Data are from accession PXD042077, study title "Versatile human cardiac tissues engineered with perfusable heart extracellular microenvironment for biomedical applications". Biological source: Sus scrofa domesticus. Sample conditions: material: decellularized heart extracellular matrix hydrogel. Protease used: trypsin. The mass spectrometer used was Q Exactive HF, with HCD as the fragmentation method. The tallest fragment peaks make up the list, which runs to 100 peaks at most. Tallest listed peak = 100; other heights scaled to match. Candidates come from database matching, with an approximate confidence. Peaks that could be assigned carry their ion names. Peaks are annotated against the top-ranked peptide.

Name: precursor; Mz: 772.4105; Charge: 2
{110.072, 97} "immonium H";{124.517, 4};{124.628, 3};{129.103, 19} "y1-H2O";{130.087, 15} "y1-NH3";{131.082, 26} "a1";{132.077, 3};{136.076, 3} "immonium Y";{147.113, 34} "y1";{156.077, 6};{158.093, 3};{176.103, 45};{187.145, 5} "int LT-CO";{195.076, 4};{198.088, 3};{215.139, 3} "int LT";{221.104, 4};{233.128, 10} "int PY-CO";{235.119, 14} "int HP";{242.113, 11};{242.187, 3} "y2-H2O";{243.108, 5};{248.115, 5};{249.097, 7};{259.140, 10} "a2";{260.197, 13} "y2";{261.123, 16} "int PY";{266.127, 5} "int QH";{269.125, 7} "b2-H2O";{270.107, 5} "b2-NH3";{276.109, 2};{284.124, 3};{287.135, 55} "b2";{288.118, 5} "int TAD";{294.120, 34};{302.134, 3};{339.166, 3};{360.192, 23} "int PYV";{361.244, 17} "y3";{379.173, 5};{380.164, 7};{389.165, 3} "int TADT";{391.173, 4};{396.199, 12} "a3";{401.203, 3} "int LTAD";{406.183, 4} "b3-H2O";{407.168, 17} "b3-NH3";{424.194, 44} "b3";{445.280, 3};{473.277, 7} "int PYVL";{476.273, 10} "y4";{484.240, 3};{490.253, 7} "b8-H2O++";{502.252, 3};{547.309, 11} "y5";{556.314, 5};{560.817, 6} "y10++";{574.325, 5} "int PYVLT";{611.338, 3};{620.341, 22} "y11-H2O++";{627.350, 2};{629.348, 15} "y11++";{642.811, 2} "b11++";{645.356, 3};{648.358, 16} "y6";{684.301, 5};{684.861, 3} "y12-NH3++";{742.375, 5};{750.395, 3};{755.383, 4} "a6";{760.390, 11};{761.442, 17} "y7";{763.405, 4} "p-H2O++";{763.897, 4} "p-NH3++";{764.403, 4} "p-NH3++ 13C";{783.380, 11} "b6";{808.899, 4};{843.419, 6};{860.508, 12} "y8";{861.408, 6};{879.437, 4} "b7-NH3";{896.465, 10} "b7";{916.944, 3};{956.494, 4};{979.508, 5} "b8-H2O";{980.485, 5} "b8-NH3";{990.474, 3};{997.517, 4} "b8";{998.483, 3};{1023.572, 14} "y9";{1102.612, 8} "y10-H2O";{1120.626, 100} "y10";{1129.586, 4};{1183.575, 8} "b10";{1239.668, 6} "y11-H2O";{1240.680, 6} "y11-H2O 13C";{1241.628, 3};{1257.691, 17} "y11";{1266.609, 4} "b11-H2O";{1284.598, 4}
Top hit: (cam)-TQHPYVLTADTLK (65%); alternatively none of these (35%)
Measured neutral mass: 1542.806 Da